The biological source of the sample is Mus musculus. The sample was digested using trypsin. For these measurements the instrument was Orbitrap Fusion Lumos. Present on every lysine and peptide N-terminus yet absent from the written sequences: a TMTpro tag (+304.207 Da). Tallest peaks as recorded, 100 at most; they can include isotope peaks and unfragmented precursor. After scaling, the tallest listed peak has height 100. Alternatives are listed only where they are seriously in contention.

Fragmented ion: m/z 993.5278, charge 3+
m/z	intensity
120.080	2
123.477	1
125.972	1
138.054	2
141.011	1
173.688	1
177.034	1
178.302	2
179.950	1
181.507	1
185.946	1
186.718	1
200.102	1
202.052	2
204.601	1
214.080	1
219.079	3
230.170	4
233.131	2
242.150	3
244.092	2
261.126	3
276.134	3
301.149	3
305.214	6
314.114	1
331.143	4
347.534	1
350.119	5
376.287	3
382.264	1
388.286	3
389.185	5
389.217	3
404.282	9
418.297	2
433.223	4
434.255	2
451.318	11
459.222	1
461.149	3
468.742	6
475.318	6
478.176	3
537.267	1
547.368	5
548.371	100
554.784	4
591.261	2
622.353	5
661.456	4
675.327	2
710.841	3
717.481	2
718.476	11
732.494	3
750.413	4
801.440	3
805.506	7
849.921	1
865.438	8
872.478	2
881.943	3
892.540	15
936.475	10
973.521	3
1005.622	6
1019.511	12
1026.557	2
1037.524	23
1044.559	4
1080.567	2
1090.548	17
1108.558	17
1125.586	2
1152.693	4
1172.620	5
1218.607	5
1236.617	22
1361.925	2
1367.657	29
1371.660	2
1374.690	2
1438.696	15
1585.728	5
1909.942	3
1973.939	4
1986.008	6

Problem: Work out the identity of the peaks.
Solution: 120.080 = imm. F, 200.102 = internal-AQ, 219.079 = internal-AM[+15.9949], 233.131 = internal-M[+15.9949]L-CO, 242.150 = internal-LQ, 244.092 = internal-QD, 261.126 = internal-M[+15.9949]L, 276.134 = internal-QF, 301.149 = internal-TAQ, 305.214 = intact tag, 331.143 = internal-AQM, 350.119 = internal-MAM[+15.9949], 376.287 = a1+, 389.185 = internal-M[+15.9949]LQ, 389.217 = internal-LQF, 404.282 = b1+, 451.318 = y1+, 475.318 = b2+, 478.176 = internal-QMAM[+15.9949], 548.371 = y2+, 622.353 = b3+, 661.456 = y3+, 718.476 = y4+, 750.413 = b4+, 801.440 = b5-CH4SO+, 805.506 = y5+, 865.438 = b5+, 872.478 = b6-CH4SO+, 892.540 = y6+, 936.475 = b6+, 973.521 = b7-CH4SO+, 1005.622 = y7+, 1019.511 = b7-H2O+, 1037.524 = b7+, 1044.559 = b8-CH4SO+, 1080.567 = a8+, 1090.548 = b8-H2O+, 1108.558 = b8+, 1152.693 = y8+, 1172.620 = b9-CH4SO+, 1218.607 = b9-H2O+, 1236.617 = b9+, 1367.657 = b10+, 1374.690 = b11-CH4SO+, 1438.696 = b11+, 1585.728 = b12+, 1909.942 = b15-CH4SO+, 1973.939 = b15+

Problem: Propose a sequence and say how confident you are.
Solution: VAM[+15.9949]QDATAQMAM[+15.9949]LQFISSGLPK
Match confidence: confident, 99%
Next best: n/a

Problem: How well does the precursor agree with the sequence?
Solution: A theoretical m/z of 993.5263 puts the error at +1.5 ppm.